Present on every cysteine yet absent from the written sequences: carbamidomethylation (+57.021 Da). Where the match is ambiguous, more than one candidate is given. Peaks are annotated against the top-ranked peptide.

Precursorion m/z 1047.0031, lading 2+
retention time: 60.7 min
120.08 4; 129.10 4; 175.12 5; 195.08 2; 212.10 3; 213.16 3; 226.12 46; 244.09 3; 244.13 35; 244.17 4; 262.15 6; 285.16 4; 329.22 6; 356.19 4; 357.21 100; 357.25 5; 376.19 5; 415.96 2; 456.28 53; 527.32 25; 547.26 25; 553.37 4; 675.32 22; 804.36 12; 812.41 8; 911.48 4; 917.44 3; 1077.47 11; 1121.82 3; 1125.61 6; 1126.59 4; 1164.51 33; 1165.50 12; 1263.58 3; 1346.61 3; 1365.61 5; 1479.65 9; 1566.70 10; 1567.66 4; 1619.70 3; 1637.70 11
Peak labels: 175.12 y1, 213.16 internal VL, 226.12 b2-H2O, 244.13 b2, 262.15 y2, 329.22 a3, 357.21 b3, 376.19 y3, 456.28 b4, 527.32 b5, 547.26 y5, 675.32 y6, 804.36 y7, 812.41 b8-H2O, 911.48 b9-H2O, 917.44 y8, 1077.47 y9, 1164.51 y10, 1263.58 y11, 1346.61 y12-H2O, 1479.65 y13, 1566.70 y14, 1619.70 y15-H2O, 1637.70 y15
What it could be:
* [+43.0058]-TVLVASDTVSCLEQGNNSR - 90%
PTMs: carbamylation on the N-terminus
Formula: C83H141N27O34S
Calculated monoisotopic mass: 2091.9855 Da
Explained intensity: 86%
Backbone bonds with an ion: 15 of 18
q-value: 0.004
Order not shown by the fragments: T1-V2, D7-T8, G15-N16

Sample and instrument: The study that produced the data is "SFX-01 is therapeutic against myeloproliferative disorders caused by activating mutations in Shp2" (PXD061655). Sampled organism(s): Mus musculus. CD11b+ bone marrow cells lysed in 8 M urea with phosphatase inhibitors; 110 µg protein trypsin-digested; desalting and TiO2 phosphopeptide enrichment on AssayMAP Bravo; nanoLC (60 min gradient) on Q Exactive Plus, data-dependent top15. The sample: material: CD11b+ myeloid bone marrow cells; genotype: Ptpn11 D61G heterozygous; time: 2 h; medium: serum-free medium; extract: TiO2-enriched phosphopeptides. Proteins were subjected to digestion with trypsin.